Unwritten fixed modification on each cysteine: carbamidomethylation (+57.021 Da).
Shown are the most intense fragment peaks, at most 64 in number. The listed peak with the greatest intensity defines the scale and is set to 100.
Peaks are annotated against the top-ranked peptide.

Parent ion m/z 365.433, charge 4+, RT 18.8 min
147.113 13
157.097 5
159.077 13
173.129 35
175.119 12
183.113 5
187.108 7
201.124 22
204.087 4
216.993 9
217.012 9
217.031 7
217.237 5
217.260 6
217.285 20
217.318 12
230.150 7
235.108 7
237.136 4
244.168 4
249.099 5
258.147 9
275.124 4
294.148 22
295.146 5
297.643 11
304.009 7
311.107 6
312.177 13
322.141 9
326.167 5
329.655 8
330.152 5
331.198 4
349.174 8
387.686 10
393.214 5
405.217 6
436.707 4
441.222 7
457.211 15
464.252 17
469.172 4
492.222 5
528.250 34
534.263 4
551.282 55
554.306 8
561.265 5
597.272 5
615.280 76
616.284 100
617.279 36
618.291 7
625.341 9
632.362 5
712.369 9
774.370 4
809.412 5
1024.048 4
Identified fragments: y1 +R 175.119, y2 +H 312.177, y3 +E 441.222, y4 +L 554.306, y5 +A 625.341, y6 +S 712.369, y7^2 +P 405.217, b2 +SA 159.077
Proposed peptide: SAPEHQPSALEHR
Confidence: 90%
Other contenders: none close
PTMs: none
Formula: C61H95N21O21
Calculated monoisotopic mass: 1457.7011 Da
Explained intensity: 10%
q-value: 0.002
Taxon: Bos taurus
Termini: one end was not made by the enzyme

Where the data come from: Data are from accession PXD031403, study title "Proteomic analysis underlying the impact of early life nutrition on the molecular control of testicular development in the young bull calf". Source species: Bos taurus. Sample details: material: testes parenchyma. The digest was prepared with trypsin. Acquisition: HCD on Q Exactive.